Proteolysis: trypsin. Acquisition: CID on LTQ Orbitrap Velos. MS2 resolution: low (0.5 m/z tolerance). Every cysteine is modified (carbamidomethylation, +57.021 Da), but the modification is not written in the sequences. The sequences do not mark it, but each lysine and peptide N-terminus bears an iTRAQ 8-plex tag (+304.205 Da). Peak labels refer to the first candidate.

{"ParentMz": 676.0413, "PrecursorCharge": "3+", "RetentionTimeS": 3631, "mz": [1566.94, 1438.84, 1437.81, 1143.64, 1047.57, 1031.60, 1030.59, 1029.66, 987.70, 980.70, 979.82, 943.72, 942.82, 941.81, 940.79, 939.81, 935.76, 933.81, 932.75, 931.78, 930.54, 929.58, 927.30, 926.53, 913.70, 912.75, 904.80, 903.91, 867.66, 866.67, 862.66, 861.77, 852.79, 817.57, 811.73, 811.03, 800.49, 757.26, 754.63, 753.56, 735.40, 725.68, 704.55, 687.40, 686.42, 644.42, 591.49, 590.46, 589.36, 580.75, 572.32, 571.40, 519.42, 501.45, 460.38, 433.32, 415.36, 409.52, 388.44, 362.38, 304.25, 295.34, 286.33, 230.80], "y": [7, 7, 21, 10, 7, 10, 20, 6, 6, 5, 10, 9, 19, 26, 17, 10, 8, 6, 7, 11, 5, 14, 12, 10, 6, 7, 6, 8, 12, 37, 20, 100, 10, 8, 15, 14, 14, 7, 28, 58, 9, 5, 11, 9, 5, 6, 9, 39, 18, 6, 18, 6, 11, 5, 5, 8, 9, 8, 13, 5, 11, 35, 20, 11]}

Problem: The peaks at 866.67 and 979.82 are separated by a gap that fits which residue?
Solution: For a gap of 113.15, the match is leucine or isoleucine (L/I), with residue mass 113.08.

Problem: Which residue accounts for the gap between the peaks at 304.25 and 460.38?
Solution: The match is arginine (R): gap 156.13, residue mass 156.10.

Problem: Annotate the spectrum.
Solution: 304.25 is y2 +ER, 460.38 is y3 +R, 230.80 is y3(2+), 589.36 is y4 +E, 295.34 is y4(2+), 704.55 is y5 +D, 817.57 is y6 +L, 409.52 is y6(2+), 1047.57 is y8 +TE, 580.75 is y9(2+) +I, 811.03 is y13(2+), 519.42 is b2 +TL, 590.46 is b3 +A, 753.56 is b4 +Y, 866.67 is b5 +I, 979.82 is b6 +I, 1437.81 is b10, 1566.94 is b11 +E, 861.77 is b12(2+) +R, 926.53 is b13(2+) +E, 571.40 is y4-H2O, 686.42 is y5-H2O, 687.40 is y5-NH3, 800.49 is y6-NH3, 929.58 is y7-NH3, 1029.66 is y8-H2O, 1030.59 is y8-NH3, 1143.64 is y9-NH3, 501.45 is b2-H2O, 735.40 is b4-H2O, 286.33 is y2-H2O or y4-H2O(2+), 591.49 is b3+i, 867.66 is b5+i, 930.54 is y7-NH3+i, 980.70 is b6+i, 1031.60 is y8-NH3+i, 1438.84 is b10+i

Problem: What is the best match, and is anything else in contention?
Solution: TLAYIITELDERER (0.99)

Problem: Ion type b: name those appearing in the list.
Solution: b2, b3, b4, b5, b6, b10, b11, b12 and b13.

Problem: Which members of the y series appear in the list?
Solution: y2, y3, y4, y5, y6, y8, y9 and y13.

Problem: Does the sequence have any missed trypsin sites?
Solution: 1 skipped, after R12.